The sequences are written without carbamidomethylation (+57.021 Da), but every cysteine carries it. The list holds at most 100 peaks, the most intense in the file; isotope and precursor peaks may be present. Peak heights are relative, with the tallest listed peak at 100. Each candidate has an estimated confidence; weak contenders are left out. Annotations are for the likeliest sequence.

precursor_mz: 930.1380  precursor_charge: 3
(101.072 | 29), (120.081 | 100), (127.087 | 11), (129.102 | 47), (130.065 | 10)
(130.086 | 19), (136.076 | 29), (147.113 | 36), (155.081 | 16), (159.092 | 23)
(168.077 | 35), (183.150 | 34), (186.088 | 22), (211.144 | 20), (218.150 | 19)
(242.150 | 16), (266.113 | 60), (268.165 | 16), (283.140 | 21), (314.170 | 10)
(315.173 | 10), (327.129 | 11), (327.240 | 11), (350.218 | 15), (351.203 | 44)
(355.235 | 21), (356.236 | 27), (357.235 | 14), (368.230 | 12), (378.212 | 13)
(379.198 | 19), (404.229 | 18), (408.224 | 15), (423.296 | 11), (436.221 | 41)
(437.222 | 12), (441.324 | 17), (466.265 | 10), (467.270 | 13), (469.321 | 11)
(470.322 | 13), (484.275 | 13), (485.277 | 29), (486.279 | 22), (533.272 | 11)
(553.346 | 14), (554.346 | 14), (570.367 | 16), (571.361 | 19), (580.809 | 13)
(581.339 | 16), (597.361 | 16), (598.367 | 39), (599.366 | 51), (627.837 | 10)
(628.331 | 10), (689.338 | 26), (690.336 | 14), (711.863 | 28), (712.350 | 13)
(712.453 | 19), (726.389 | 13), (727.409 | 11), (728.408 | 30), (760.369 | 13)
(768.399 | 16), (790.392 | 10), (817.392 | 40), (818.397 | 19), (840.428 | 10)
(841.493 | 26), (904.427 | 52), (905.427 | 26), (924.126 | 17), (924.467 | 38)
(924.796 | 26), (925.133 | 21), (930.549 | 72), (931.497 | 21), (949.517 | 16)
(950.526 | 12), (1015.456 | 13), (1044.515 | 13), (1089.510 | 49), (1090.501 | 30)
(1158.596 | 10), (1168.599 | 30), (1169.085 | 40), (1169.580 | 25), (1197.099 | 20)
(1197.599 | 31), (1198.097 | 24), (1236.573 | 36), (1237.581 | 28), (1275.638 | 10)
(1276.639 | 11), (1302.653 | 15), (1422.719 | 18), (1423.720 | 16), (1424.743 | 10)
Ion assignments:
mz,ion
147.113,y1
218.150,y2
404.229,y3
689.338,y6
760.369,y7
817.392,y8
904.427,y9
1089.510,y11
1236.573,y12
1197.099,y22²⁺
186.088,b2
283.140,b3
129.102,y1-H2O
130.086,y1-NH3
1015.456,y10-NH3
168.077,b2-H2O
266.113,b3-NH3
378.212,b4-H2O
379.198,b4-NH3
436.221,b5-NH3
533.272,b6-NH3
949.517,b9-NH3
580.809,b11-H2O²⁺
1275.638,b12-NH3
1422.719,b13-NH3
711.863,b13-NH3²⁺
768.399,b14-NH3²⁺
101.072,a1
924.126,precursor-H2O³⁺
924.467,precursor-NH3³⁺
127.087,internal-GP-CO
155.081,internal-GP
183.150,internal-PL-CO
211.144,internal-PL
268.165,internal-GPL
327.129,internal-PDN
726.389,internal-PLFRPD
120.081,immonium F
159.092,immonium W
437.222,b5-NH3 iso1
690.336,y6 iso1
818.397,y8 iso1
905.427,y9 iso1
924.796,precursor-NH3³⁺ iso1
925.133,precursor-NH3³⁺ iso2
950.526,b9-NH3 iso1
1197.599,y22²⁺ iso1
1198.097,y22²⁺ iso2
1237.581,y12 iso1
1276.639,b12-NH3 iso1
1423.720,b13-NH3 iso1
Rank 1: QGPLGPLFRPDNFIFGQSGAGNNWAK [very high, 99%]
Elemental formula: C128H186N36O35
Monoisotopic mass: 2787.3881 Da
Error: +1.4 ppm
Bonds covered: 12 of 25
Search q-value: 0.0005
Protein match: Tubulin beta chain (H312_01776, A0A059F0J8)
Protein positions: 78-103
Protein's organism: Anncaliia algerae
Observed mass: 2787.392 Da
Stretches of unproven order: Q1-G2, G5-I14, G16-Q17, G21-N23

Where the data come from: Species sampled: Anncaliia algerae. Recorded for this sample: material: purified polar tubes from germinated spores; extract: sequential extract: 2.5% SDS, then 2.5% SDS with 100 mM DTT. Proteolysis was carried out with trypsin. These are HCD spectra acquired on Q Exactive HF.